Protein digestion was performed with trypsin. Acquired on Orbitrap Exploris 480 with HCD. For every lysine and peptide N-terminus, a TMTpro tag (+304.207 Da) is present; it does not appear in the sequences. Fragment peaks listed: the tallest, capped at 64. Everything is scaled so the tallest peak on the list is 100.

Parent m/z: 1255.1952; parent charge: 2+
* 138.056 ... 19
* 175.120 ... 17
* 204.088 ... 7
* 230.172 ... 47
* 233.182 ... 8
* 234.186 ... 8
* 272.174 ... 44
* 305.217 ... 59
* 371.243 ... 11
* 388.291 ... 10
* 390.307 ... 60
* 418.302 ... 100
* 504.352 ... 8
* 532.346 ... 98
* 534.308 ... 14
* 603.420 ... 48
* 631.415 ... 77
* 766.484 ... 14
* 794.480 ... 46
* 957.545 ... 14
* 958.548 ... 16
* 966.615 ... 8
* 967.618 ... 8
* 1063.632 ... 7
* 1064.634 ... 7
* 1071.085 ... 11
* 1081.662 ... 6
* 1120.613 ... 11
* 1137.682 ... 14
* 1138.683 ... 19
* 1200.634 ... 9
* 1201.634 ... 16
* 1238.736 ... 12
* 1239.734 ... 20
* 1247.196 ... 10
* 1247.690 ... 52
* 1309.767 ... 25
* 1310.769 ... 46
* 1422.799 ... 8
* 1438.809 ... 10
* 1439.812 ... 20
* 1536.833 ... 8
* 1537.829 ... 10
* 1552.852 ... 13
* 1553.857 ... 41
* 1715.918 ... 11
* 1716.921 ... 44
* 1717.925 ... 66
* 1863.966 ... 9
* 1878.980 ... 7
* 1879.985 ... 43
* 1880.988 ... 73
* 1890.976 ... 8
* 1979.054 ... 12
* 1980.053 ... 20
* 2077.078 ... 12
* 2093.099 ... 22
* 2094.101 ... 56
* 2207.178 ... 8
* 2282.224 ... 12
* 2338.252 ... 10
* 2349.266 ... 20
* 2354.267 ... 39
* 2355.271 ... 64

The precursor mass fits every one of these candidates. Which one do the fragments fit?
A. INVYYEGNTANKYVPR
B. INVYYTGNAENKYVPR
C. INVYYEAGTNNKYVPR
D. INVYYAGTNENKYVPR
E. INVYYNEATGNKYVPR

Select E (INVYYNEATGNKYVPR). Matched b and y ions per candidate: 13 for A, 13 for B, 13 for C, 13 for D and 18 for E.

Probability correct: 99%
Annotated peaks: 175.12: y1 | 272.17: y2 | 305.22: cleaved tag | 371.24: y3 | 390.31: a1 | 418.30: b1 | 504.35: a2 | 532.35: b2 | 534.31: y4 | 603.42: a3 | 631.42: b3 | 766.48: a4 | 794.48: b4 | 957.55: b5 | 958.55: b5 isotope | 966.62: y5 | 967.62: y5 isotope | 1063.63: y6-NH3 | 1064.63: y6-NH3 isotope | 1137.68: y7 | 1138.68: y7 isotope | 1200.63: b7 | 1238.74: y8 | 1309.77: y9 | 1438.81: y10 | 1552.85: y11 | 1715.92: y12 | 1878.98: y13